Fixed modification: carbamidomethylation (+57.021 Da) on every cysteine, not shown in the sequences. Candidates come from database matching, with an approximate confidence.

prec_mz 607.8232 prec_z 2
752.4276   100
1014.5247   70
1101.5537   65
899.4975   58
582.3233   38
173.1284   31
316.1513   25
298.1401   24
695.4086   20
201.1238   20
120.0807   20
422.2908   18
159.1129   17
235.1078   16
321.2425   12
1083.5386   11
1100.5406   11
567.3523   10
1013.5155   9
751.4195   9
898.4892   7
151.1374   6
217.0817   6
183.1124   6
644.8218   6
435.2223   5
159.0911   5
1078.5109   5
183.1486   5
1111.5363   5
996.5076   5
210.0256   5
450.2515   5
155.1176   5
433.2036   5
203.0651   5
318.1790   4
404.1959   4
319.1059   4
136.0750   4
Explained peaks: 120.08 -> imm(F), 151.14 -> y1, 173.13 -> a2, 183.11 -> b2-H2O, 201.12 -> b2, 203.07 -> internal-SD, 298.14 -> b3-H2O, 316.15 -> b3, 318.18 -> internal-FGL, 319.11 -> internal-CTG, 321.24 -> y3, 422.29 -> y4, 450.25 -> y8++, 582.32 -> y5, 695.41 -> y6, 752.43 -> y7, 899.50 -> y8, 996.51 -> y9-H2O, 1014.52 -> y9, 1083.54 -> y10-H2O, 1101.55 -> y10
Best match: LSDFGLCTGLK(+4) [very high]
PTMs: a SILAC label on K11
Calculated monoisotopic mass: 1213.6315 Da
Share of listed intensity explained: 80%
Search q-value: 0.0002
Stretches of unproven order: G9-L10

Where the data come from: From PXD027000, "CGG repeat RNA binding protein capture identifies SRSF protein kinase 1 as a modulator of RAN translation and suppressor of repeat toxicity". The origin of the sample is Homo sapiens. The sample: strain: HEK293T; material: cells; extract: FLAG pull-down of PP7-tagged RNA. For digestion, trypsin was used. Which instrument and fragmentation? Orbitrap Fusion and HCD.